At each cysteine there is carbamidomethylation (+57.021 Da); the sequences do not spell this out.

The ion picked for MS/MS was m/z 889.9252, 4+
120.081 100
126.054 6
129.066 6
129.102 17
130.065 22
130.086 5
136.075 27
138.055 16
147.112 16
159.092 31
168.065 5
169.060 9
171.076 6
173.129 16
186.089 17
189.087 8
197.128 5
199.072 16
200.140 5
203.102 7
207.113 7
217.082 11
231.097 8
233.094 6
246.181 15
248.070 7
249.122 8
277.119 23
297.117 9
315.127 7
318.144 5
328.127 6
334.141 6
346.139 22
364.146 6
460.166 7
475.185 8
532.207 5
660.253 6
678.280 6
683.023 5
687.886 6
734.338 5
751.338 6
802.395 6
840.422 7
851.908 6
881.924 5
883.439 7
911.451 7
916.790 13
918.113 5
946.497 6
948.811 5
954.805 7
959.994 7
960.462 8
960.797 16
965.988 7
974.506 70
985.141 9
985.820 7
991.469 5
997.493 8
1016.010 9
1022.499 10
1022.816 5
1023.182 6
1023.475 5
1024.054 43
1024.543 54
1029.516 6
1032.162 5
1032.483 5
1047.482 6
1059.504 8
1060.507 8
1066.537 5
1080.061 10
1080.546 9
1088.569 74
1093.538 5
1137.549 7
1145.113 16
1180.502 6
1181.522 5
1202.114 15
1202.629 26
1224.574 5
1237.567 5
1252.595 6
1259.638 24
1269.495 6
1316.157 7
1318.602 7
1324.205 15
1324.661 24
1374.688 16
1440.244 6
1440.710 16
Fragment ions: [(147.11, "y1"), (246.18, "y2"), (687.89, "y12^2+"), (974.51, "y17^2+"), (1024.05, "y18^2+"), (683.02, "y18^3+"), (1088.57, "y19^2+"), (1145.11, "y20^2+"), (1202.11, "y21^2+"), (1259.64, "y22^2+"), (1374.69, "y24^2+"), (916.79, "y24^3+"), (960.46, "y25^3+"), (217.08, "b2"), (364.15, "b3"), (678.28, "b6"), (129.10, "y1-H2O"), (130.09, "y1-NH3"), (965.99, "y17-NH3^2+"), (1080.06, "y19-NH3^2+"), (199.07, "b2-H2O"), (346.14, "b3-H2O"), (475.19, "b4-H2O"), (532.21, "b5-H2O"), (660.25, "b6-H2O"), (189.09, "a2"), (129.07, "int AG"), (186.09, "int GQ"), (203.10, "int TE-CO"), (231.10, "int TE"), (233.09, "int MT"), (249.12, "int FE-CO"), (277.12, "int FE"), (297.12, "int EGQ-H2O"), (315.13, "int EGQ"), (334.14, "int FEG"), (460.17, "int TEDN"), (120.08, "imm F"), (960.80, "y25^3+ M+1")]
Rank 1: ESFEGQMTEDNIEVGICNEAGFRRLTPTEVK (90%)
Modified residues: only the fixed ones
Monoisotopic mass: 3555.6610 Da
Mass error: +3.0 ppm
Share of listed intensity explained: 54%
Protein: Proteasome subunit alpha type-2 (PSMA2, P25787)
Species: Homo sapiens
Residues the ladder does not order: E1-S2, E4-Q6, T8-E9, G15-E19, A20-E29

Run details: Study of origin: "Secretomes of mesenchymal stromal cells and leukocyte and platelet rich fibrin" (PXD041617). Taxonomy: Homo sapiens. The sample: material: L-PRF conditioned medium; extract: conditioned medium, 3 kDa ultrafiltration. The digestion used trypsin. Tandem mass spectra were obtained on LTQ Orbitrap Elite by means of HCD fragmentation.